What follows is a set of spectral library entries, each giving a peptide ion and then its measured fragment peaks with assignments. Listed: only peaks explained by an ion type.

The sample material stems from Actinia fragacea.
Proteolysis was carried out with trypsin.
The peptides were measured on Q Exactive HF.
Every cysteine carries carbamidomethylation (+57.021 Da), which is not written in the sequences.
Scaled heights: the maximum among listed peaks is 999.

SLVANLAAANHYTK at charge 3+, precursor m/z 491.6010
110.071 114 imm(H)
129.102 122 y1-H2O+
130.086 50 y1-NH3+
136.075 287 imm(Y)
143.117 85 VA-CO internal
147.112 84 y1+
158.092 31 AN-CO internal
171.112 104 VA internal
173.128 999 a2+
183.112 28 b2-H2O+
185.128 30 LA internal
186.087 199 AN internal
200.138 119 NL-CO internal
201.123 358 b2+
228.133 85 NL internal
248.159 49 y2+
285.154 177 VAN internal
299.170 120 ANL internal
300.191 36 b3+
370.206 37 ANLA internal
394.182 32 AANH internal
411.222 43 y3+
438.221 35 y8++
548.279 41 y4+
587.301 31 y11++
662.322 42 y5+
733.359 97 y6+
804.395 224 y7+
858.408 32 y8-NH3+
875.432 290 y8+
988.514 65 y9+
1102.556 32 y10+
Posterior probability: 0.99

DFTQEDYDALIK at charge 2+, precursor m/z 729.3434
101.071 209 imm(Q)
102.055 131 imm(E)
120.080 660 imm(F)
129.102 787 y1-H2O+
130.086 199 y1-NH3+
136.075 310 imm(Y)
147.112 465 y1+
212.102 106 TQ-H2O internal
230.112 261 TQ internal
235.106 999 a2+
258.106 107 QE internal
260.195 330 y2+
263.101 360 b2+
300.154 196 DAL internal
346.138 115 b3-H2O+
364.150 79 b3+
373.280 103 y3+
444.316 185 y4+
465.159 77 DYDA internal
538.762 80 y9-H2O++
559.344 91 y5+
722.400 172 y6+
837.432 301 y7+
966.468 570 y8+
1077.498 203 y9-NH3+
1094.528 147 y9+
1195.574 219 y10+
Posterior probability: 0.99